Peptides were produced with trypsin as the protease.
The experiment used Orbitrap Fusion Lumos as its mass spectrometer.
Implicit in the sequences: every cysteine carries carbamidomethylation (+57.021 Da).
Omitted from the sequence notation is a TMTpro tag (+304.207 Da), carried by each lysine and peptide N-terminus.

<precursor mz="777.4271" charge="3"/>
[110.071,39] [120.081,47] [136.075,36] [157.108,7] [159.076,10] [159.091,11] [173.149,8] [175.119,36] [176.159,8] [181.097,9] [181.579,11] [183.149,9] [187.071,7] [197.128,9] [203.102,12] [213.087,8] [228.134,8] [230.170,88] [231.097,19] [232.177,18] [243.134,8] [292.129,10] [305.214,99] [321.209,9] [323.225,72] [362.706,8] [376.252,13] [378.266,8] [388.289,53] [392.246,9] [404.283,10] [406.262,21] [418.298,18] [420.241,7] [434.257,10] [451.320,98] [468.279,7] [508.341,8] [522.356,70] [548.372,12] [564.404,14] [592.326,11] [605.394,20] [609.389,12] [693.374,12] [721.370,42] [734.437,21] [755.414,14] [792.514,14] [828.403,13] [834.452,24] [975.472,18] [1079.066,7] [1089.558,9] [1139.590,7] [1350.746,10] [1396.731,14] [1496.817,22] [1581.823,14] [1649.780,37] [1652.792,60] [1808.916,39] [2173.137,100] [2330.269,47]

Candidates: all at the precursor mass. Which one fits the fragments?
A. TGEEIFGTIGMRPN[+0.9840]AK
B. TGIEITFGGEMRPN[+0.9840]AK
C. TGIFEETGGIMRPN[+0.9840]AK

Candidate A, TGEEIFGTIGMRPN[+0.9840]AK. Totals of matched b and y ions: 10 for A, 5 for B and 6 for C.

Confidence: 98%
Identified fragments: cleaved tag 305.214 | y(1) 451.320 | y(2) 522.356 | imm. F 120.081 | precursor 2330.269 | b(4) 721.370 | b(14) 1808.916 | b(5) 834.452 | y(11) 1496.817 | b(1) 406.262 | y(4) 734.437 | a(4) 693.374 | b(3) 592.326 | a(1) 378.266 | b(8) 1139.590